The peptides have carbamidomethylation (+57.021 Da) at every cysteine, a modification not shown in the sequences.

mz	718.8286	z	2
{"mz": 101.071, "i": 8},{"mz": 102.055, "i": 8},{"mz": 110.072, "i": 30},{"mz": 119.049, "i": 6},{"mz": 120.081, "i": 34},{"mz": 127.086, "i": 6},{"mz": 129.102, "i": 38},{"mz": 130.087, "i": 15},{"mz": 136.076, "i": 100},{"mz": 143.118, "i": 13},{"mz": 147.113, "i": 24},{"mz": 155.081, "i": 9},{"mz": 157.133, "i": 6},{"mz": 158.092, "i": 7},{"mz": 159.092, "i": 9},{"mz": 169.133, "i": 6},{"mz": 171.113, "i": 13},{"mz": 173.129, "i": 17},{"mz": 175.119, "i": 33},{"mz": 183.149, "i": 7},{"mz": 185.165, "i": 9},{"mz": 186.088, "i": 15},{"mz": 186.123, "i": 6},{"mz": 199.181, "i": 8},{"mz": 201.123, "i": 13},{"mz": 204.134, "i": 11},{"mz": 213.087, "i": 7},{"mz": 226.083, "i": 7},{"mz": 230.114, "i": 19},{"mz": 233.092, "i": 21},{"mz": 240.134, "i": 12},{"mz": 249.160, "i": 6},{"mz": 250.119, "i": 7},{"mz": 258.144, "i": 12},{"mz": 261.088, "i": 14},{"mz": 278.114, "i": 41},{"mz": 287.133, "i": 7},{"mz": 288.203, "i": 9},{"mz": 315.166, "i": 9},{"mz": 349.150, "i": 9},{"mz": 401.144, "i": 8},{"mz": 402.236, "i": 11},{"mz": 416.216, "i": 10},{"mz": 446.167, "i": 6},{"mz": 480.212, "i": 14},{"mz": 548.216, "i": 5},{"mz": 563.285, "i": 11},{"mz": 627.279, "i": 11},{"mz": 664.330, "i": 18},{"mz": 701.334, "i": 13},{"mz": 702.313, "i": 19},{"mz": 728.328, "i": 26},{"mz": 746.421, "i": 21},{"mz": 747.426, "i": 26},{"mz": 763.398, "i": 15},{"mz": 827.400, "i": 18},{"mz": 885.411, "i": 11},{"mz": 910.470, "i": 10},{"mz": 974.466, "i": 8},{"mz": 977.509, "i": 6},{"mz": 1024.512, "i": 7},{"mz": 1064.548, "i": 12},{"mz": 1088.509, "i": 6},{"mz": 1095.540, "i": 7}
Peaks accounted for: 147.113: y1 +K, 204.134: y2 +G, 480.212: y4 +M[Oxidation]E, 627.279: y5 +F, 728.328: y6 +T, 827.400: y7 +V, 974.466: y8 +F, 1088.509: y9 +N, 278.114: b2 +YN, 349.150: b3 +A, 129.102: y1-18, 130.087: y1-17, 186.123: y2-18, 315.166: y3-18, 416.216: y4-64, 563.285: y5-64, 664.330: y6-64, 763.398: y7-64, 910.470: y8-64, 1024.512: y9-64, 1095.540: y10-64, 261.088: b2-17, 446.167: b4-17, 250.119: a2, 102.055: imm(E), 120.081: imm(F), 136.076: imm(Y)
Possible sequences:
#1 YNANFVTFM[Oxidation]EGK (prob. 0.99)
Chemical formula: C65H93N15O20S; Calculated monoisotopic mass: 1435.6442 Da; Intensity explained: 52%; Backbone bonds with an ion: 9 of 11; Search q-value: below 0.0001; Species: Homo sapiens; Precursor neutral mass: 1435.643 Da

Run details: This sample is of Homo sapiens origin. Sample conditions: strain: VCaP; material: prostate cancer cell line. Digested with trypsin. MS2 spectra: HCD, acquired on Q Exactive Plus.